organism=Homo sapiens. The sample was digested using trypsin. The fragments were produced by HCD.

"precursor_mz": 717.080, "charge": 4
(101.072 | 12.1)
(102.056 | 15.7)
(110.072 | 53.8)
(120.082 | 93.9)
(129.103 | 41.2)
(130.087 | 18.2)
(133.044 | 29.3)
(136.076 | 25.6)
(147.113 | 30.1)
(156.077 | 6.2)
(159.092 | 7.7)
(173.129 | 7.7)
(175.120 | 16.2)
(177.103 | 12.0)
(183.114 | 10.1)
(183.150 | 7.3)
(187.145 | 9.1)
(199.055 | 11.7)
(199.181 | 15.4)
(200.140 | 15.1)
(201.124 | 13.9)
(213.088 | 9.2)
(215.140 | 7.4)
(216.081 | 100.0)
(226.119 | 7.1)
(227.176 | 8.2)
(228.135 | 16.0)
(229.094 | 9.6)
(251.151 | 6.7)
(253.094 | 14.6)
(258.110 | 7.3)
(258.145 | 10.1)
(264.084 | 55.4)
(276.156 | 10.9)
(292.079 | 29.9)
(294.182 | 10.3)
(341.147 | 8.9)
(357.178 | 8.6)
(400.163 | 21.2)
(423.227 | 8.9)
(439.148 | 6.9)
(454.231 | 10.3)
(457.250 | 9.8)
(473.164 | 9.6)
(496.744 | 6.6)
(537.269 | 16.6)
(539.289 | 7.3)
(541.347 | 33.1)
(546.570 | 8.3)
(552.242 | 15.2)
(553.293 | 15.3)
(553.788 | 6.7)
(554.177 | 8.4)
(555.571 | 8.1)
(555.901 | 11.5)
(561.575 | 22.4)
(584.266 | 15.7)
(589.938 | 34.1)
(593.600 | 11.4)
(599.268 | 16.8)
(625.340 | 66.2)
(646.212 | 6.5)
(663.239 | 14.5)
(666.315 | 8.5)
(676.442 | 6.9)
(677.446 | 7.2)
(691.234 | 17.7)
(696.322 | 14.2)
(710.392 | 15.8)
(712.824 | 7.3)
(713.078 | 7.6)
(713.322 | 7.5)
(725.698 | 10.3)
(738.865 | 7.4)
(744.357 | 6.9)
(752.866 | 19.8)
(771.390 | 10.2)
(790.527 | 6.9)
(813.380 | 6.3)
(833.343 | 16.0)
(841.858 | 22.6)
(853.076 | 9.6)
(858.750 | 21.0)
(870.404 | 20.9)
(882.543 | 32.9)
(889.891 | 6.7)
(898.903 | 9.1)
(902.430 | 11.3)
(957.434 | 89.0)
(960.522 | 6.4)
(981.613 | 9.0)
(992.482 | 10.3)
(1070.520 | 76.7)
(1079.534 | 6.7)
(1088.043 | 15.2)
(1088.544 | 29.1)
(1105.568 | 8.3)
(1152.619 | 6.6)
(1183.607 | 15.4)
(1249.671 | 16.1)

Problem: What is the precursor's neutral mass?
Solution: First m/z − 1.00728, then × 4: 2864.291 Da.

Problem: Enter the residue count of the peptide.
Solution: The peptide has 24 residues.

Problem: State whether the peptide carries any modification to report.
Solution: Yes: carbamidomethylation on C1.

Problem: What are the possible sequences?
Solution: C(cam)MFDHPDADKTLNHLISGFENFEK
Assignment confidence: 0.99

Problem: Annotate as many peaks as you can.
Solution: 120.082: imm(F), 957.434: y8, 1070.520: y9, 264.084: a2, 110.072: imm(H), 129.103: y1-H2O, 147.113: y1, 292.079: b2, 133.044: a1, 1088.544: y19++ isotope, 841.858: b14++, 561.575: b14+++, 400.163: internal-FDH, 858.750: y22+++, 870.404: y7, 130.087: y1-NH3, 691.234: b5, 599.268: b15+++, 537.269: y4, 833.343: b14-NH3++, 228.135: internal-LN, 102.056: imm(E), 1183.607: y10, 199.181: internal-LI-CO, 1088.043: y19++, 200.140: internal-LN-CO, 253.094: internal-DH, 663.239: a5, 201.124: internal-IS, 902.430: y23+++, 276.156: y2, 725.698: y19+++, 771.390: y20+++, 183.114: internal-IS-H2O, 258.145: y2-H2O, 213.088: internal-PD, 187.145: internal-TL-CO, 423.227: y3, 666.315: y5, 554.177: b4, 227.176: internal-LI, 173.129: internal-IS-CO, 713.078: precursor-NH3++++ isotope, 713.322: precursor-NH3++++ 2nd isotope, 215.140: internal-TL, 712.824: precursor-NH3++++, 439.148: b3, 889.891: b15-NH3++, 251.151: internal-HL, 1079.534: y19-NH3++, 813.380: y6

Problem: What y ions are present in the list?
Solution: y1, y2, y3, y4, y5, y6, y7, y8, y9, y10, y19, y20, y22 and y23.